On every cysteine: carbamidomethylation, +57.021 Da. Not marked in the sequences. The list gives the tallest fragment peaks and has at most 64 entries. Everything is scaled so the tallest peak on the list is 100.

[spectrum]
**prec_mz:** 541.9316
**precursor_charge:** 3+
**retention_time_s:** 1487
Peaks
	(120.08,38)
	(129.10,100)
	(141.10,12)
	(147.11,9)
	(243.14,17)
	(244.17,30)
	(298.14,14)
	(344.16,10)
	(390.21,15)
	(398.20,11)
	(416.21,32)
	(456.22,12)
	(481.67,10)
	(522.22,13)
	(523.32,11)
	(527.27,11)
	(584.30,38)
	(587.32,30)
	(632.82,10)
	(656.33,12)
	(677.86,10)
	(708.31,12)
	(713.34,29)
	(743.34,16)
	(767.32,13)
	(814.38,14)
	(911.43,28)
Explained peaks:
- y1+, 147.11
- y3+, 390.21
- y4+, 527.27
- y6+, 743.34
- y7+, 814.38
- y8+, 911.43
- y8++, 456.22
- b4+, 416.21
- b6+, 584.30
- b7+, 713.34
- y1-H2O+, 129.10
- b4-H2O+, 398.20
- PAE internal, 298.14
Best candidate: KAESPAEPATDHWGK (high)
Modifications: none
Formula: C71H106N20O24
Error: +2.5 ppm
Intensity explained: 59%
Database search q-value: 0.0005
Organism: Dreissena polymorpha
Precursor neutral mass: 1622.773 Da

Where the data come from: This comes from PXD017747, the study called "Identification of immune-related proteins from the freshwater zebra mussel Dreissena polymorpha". This sample is of Dreissena polymorpha origin. Digest: trypsin. Analysis was carried out on Q Exactive HF.